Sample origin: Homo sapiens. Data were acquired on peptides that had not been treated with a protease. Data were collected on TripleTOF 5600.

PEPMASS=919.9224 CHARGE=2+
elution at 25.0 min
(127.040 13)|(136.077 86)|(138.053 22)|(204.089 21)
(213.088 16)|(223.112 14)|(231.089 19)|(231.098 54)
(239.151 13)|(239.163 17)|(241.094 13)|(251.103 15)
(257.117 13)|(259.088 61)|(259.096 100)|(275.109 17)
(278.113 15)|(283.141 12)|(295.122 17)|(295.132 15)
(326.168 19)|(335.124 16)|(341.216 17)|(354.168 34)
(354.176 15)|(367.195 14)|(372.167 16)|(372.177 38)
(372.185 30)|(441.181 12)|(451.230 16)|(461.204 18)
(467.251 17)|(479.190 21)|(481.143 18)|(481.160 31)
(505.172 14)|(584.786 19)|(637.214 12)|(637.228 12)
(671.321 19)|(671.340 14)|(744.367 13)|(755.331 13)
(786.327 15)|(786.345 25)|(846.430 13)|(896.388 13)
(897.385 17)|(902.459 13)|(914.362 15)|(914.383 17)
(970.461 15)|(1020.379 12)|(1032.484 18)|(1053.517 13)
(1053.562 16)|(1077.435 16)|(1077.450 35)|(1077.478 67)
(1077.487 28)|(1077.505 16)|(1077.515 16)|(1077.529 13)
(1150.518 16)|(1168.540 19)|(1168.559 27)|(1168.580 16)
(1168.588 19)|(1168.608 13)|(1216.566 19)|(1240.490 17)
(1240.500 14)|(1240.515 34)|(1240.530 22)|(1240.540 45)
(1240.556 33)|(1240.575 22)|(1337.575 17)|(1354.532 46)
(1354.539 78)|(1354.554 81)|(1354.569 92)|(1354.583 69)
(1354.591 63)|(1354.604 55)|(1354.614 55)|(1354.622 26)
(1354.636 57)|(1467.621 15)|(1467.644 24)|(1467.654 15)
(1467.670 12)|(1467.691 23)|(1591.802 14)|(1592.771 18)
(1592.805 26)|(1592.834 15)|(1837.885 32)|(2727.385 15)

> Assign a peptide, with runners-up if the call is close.
EELINYYQDRGYFE
Posterior probability: 99%

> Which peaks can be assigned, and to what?
b2+ at 259.096; y10+ at 1354.569; immonium Y at 136.077; a2+ at 231.098; b3+ at 372.177; y8+ at 1077.450; b3-H2O+ at 354.168; y6+ at 786.345; y9+ at 1240.530; b9+ at 1168.540; y5+ at 671.321; y7+ at 914.383; int. LIN at 341.216; y7-NH3+ at 897.385; y10-NH3+ at 1337.575; b4-H2O+ at 467.251; b9-H2O+ at 1150.518; y2+ at 295.132; y11+ at 1467.654; b6-H2O+ at 744.367; b8+ at 1053.517; y7-H2O+ at 896.388; int. NYY at 441.181

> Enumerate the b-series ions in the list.
b2, b3, b8 and b9.

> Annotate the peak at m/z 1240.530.
What appears at m/z 1240.530 is y9+, namely the last 9 residues (YYQDRGYFE), charge 1+.